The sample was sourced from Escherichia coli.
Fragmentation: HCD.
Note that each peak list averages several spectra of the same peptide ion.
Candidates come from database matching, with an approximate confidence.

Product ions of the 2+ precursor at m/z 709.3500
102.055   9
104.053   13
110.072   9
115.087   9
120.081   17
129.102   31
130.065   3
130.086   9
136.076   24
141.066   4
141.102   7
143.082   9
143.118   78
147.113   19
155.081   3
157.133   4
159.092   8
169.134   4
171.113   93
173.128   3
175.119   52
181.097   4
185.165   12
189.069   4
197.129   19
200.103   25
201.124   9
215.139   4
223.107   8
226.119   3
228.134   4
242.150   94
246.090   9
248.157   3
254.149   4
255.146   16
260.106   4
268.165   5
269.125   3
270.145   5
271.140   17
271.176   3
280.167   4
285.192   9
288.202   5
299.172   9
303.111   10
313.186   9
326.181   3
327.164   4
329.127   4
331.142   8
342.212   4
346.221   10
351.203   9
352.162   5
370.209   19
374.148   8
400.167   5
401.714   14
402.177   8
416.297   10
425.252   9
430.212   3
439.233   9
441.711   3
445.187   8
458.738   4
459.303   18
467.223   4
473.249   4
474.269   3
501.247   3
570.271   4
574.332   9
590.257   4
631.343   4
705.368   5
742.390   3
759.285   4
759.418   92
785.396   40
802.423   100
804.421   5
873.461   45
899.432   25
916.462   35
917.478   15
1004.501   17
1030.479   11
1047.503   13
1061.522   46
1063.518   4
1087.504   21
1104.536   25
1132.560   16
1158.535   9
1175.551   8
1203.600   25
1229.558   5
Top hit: AVAAGM[Carboxy]NPMDLKR (98%)
Chemical formula: C58H100N18O19S2 | Theoretical neutral mass: 1416.6854 Da | Bond coverage: 8 of 12 | Protein match: Chaperonin GroEL (groEL, P0A6F5) | Protein positions: 106-118 | Order taken from the database: A1-V2, P8-D10, L11-K12
Assignments: 242.150: b3+, 171.113: b2+, 759.418: y6+, 143.118: a2+, 175.119: y1+, 873.461: y7+, 200.103: int AAG, 1087.504: y9-H2O+, 370.209: b5+, 104.053: imm. M, 1030.479: y8-H2O+, 416.297: y3+, 285.192: a4+, 299.172: int VAAG, 1158.535: y10-H2O+, 313.186: b4+, 342.212: a5+, 742.390: y6-NH3+